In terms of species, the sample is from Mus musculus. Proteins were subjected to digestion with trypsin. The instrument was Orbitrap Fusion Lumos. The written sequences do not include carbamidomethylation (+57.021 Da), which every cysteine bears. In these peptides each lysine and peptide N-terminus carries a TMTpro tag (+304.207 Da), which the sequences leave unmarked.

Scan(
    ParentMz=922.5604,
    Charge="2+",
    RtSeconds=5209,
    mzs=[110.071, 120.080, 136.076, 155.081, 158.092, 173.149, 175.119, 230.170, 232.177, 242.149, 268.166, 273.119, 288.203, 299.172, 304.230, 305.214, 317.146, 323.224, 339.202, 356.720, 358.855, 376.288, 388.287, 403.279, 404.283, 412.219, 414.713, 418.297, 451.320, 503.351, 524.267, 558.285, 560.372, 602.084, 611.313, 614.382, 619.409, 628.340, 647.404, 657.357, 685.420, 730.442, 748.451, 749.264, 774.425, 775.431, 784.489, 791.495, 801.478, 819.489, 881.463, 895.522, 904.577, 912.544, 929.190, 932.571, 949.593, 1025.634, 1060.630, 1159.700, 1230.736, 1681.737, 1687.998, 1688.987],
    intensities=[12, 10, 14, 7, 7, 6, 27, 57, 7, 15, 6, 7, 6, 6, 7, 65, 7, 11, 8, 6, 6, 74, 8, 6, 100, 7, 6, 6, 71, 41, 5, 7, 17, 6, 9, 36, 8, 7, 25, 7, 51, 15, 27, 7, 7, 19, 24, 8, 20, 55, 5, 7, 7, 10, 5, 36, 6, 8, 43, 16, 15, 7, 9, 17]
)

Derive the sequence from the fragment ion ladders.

The precursor ion (m/z 922.5604, charge 2+) has a neutral mass of 1843.106 Da.

Reading from the C-terminal end, the y series starts at water plus a proton (19.018):
y1 451.320: +432.302 = K(+304.21)
y2 614.382: +163.062 = Y
y3 685.420: +71.038 = A
y4 784.489: +99.069 = V
y5 912.544: +128.055 = Q
y6 1025.634: +113.090 = L/I
Intact peptide (MH+) less the final y ion: 818.48 = a stretch of undetermined residues

b ions: N-terminus first, starting mass one proton (1.007):
b1 404.283: +403.276 = V with the terminal +304.21
b2 503.351: +99.068 = V
b3 560.372: +57.021 = G
b4 647.404: +87.032 = S
b5 748.451: +101.047 = T
b6 819.489: +71.038 = A
b7 932.571: +113.082 = L/I
b8 1060.630: +128.059 = Q
b9 1159.700: +99.070 = V
b10 1230.736: +71.036 = A
Mass difference, last b ion to MH+ minus H2O: 595.37 = a mass that would fit K(+304.21) + Y

The matched peptide is VVGSTALQVAYK, calculated mass 1843.106 Da. Telling L from I takes more than these masses.

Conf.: very high
Identified fragments: 451.320 -> y1, 614.382 -> y2, 685.420 -> y3, 784.489 -> y4, 912.544 -> y5, 1025.634 -> y6, 404.283 -> b1, 503.351 -> b2, 560.372 -> b3, 647.404 -> b4, 748.451 -> b5, 819.489 -> b6, 932.571 -> b7, 1060.630 -> b8, 1159.700 -> b9, 1230.736 -> b10, 895.522 -> y5-17, 730.442 -> b5-18, 801.478 -> b6-18, 376.288 -> a1, 619.409 -> a4, 791.495 -> a6, 904.577 -> a7, 242.149 -> internal LQ, 299.172 -> internal QVA, 317.146 -> internal GSTA, 136.076 -> Imm-Y, 305.214 -> whole tag